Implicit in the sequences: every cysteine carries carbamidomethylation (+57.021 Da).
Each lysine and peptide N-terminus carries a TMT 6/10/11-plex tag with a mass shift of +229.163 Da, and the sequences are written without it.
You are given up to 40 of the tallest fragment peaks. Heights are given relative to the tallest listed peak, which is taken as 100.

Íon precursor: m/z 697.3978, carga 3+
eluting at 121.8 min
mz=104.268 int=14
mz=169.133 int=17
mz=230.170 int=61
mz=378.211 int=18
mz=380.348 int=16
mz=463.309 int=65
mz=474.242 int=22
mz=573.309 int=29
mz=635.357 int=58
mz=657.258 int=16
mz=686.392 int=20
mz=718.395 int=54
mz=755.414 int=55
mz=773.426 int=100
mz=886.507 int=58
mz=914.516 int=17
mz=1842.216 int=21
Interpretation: EDVLSLLLPVM[Oxidation]GDSK, confident
Modified residues: oxidation on M11
Formula: C87[13C]8H162N18[15N]2O29S
Mass error: -1.5 ppm
Explained intensity: 84%
Cleavages seen: 7 of 14
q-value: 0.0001
Protein: 26S proteasome non-ATPase regulatory subunit 2 (psmd2, Q6PHK7)
Protein's organism: Danio rerio
Neutral mass: 2089.172 Da
Order not shown by the fragments: E1-D2, L7-M11, G12-D13, S14-K15
Peak assignments: {"230.170": "tag ion", "463.309": "y(2)+", "474.242": "b(2)+", "573.309": "b(3)+", "635.357": "y(4)+", "686.392": "b(4)+", "718.395": "y(5)-CH4SO+", "755.414": "b(5)-H2O+", "773.426": "b(5)+", "886.507": "b(6)+", "914.516": "y(7)-CH4SO+"}

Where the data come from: The biological source of the sample is Danio rerio. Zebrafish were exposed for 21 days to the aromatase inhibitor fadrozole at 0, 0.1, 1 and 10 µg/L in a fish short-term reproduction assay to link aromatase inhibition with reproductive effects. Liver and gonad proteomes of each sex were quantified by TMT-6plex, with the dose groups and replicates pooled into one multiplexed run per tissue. Conditions of this sample: material: testis; time: 21 days exposure. Digestion: trypsin. Instrument used: Q Exactive.